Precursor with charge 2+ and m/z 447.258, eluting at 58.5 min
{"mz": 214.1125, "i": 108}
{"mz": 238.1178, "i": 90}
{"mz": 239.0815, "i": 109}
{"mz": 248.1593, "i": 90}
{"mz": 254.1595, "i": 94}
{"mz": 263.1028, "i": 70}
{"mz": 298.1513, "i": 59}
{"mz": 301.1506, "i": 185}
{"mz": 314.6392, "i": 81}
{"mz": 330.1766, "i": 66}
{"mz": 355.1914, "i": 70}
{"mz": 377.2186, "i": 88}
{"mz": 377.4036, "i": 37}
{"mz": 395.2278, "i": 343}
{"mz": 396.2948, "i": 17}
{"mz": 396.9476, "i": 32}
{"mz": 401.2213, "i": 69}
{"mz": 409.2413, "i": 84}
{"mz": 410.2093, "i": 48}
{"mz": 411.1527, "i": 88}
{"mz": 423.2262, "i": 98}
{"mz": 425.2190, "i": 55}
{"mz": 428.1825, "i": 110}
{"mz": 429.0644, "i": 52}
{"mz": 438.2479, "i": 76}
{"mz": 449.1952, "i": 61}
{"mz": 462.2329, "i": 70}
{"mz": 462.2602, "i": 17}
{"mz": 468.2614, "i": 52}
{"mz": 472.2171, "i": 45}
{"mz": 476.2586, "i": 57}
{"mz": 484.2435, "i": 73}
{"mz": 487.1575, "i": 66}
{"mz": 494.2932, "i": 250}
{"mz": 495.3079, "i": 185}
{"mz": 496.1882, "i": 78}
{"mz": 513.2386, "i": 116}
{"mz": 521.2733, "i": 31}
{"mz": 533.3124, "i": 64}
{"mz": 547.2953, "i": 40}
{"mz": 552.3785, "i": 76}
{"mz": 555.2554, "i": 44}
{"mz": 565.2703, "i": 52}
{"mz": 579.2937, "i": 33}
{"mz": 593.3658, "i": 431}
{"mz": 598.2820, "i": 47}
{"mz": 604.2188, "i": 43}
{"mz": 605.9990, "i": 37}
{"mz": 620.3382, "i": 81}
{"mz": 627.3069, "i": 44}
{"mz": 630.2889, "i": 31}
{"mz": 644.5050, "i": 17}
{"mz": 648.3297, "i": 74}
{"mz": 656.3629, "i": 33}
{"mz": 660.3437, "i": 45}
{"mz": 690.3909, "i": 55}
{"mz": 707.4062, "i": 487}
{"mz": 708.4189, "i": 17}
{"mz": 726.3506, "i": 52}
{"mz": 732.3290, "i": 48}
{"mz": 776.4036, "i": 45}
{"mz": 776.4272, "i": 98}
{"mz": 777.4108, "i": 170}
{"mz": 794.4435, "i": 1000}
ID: VSNVVFTK (prob. 99%)
Mods: none
Formula: C41H68N10O12
Theoretical neutral mass: 892.5018 Da
Backbone bonds with an ion: 6 of 7
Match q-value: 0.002
Termini: one end was not made by the enzyme
Stretches of unproven order: T7-K8
Explained peaks:
{"mz": 214.1125, "i": 108} unassigned
{"mz": 238.1178, "i": 90} unassigned
{"mz": 239.0815, "i": 109} unassigned
{"mz": 248.1593, "i": 90} y2+
{"mz": 254.1595, "i": 94} unassigned
{"mz": 263.1028, "i": 70} unassigned
{"mz": 298.1513, "i": 59} unassigned
{"mz": 301.1506, "i": 185} b3+
{"mz": 314.6392, "i": 81} unassigned
{"mz": 330.1766, "i": 66} unassigned
{"mz": 355.1914, "i": 70} unassigned
{"mz": 377.2186, "i": 88} y3-H2O+
{"mz": 377.4036, "i": 37} unassigned
{"mz": 395.2278, "i": 343} y3+
{"mz": 396.2948, "i": 17} unassigned
{"mz": 396.9476, "i": 32} unassigned
{"mz": 401.2213, "i": 69} unassigned
{"mz": 409.2413, "i": 84} unassigned
{"mz": 410.2093, "i": 48} unassigned
{"mz": 411.1527, "i": 88} unassigned
{"mz": 423.2262, "i": 98} unassigned
{"mz": 425.2190, "i": 55} unassigned
{"mz": 428.1825, "i": 110} unassigned
{"mz": 429.0644, "i": 52} unassigned
{"mz": 438.2479, "i": 76} p-H2O++
{"mz": 449.1952, "i": 61} unassigned
{"mz": 462.2329, "i": 70} unassigned
{"mz": 462.2602, "i": 17} unassigned
{"mz": 468.2614, "i": 52} unassigned
{"mz": 472.2171, "i": 45} unassigned
{"mz": 476.2586, "i": 57} unassigned
{"mz": 484.2435, "i": 73} unassigned
{"mz": 487.1575, "i": 66} unassigned
{"mz": 494.2932, "i": 250} y4+
{"mz": 495.3079, "i": 185} unassigned
{"mz": 496.1882, "i": 78} unassigned
{"mz": 513.2386, "i": 116} unassigned
{"mz": 521.2733, "i": 31} unassigned
{"mz": 533.3124, "i": 64} unassigned
{"mz": 547.2953, "i": 40} unassigned
{"mz": 552.3785, "i": 76} unassigned
{"mz": 555.2554, "i": 44} unassigned
{"mz": 565.2703, "i": 52} unassigned
{"mz": 579.2937, "i": 33} unassigned
{"mz": 593.3658, "i": 431} y5+
{"mz": 598.2820, "i": 47} unassigned
{"mz": 604.2188, "i": 43} unassigned
{"mz": 605.9990, "i": 37} unassigned
{"mz": 620.3382, "i": 81} unassigned
{"mz": 627.3069, "i": 44} unassigned
{"mz": 630.2889, "i": 31} unassigned
{"mz": 644.5050, "i": 17} unassigned
{"mz": 648.3297, "i": 74} unassigned
{"mz": 656.3629, "i": 33} unassigned
{"mz": 660.3437, "i": 45} unassigned
{"mz": 690.3909, "i": 55} y6-NH3+
{"mz": 707.4062, "i": 487} y6+
{"mz": 708.4189, "i": 17} unassigned
{"mz": 726.3506, "i": 52} unassigned
{"mz": 732.3290, "i": 48} unassigned
{"mz": 776.4036, "i": 45} unassigned
{"mz": 776.4272, "i": 98} y7-H2O+
{"mz": 777.4108, "i": 170} y7-NH3+
{"mz": 794.4435, "i": 1000} y7+

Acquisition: Material from Flavobacterium johnsoniae was analysed. Protease used: trypsin. What were the spectra measured on? timsTOF Pro.